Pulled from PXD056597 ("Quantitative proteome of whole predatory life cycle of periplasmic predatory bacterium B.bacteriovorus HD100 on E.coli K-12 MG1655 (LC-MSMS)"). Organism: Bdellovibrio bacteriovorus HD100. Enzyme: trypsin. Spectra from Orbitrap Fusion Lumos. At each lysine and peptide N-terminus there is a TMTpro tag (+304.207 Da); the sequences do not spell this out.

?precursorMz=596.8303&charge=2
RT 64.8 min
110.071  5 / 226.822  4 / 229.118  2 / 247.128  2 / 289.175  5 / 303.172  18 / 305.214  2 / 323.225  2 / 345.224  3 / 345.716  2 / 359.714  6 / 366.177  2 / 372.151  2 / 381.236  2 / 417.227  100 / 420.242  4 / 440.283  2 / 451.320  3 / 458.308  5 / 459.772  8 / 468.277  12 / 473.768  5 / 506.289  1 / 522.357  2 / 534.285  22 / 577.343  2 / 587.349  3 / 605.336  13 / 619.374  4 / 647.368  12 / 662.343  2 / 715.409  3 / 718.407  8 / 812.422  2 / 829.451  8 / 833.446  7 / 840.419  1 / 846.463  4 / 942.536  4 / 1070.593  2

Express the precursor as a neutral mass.
Result 1191.646 Da; calc: (m/z − 1.00728) × 2.

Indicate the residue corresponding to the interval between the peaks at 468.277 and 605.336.
The distance between the peaks is 137.059, which fits the residue mass of histidine (H), 137.059.

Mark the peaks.
247.128 → y2
468.277 → b1
605.336 → b2
833.446 → b4
417.227 → b4++
473.768 → b5++
229.118 → y2-H2O
440.283 → a1
577.343 → a2
366.177 → int(HLD)
110.071 → H immonium
305.214 → cleaved tag

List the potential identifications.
{"YHLDIVE": "strong, 95%"}

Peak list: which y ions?
y2.

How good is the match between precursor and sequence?
We calculate m/z 596.8303, so the error is 0.0 ppm.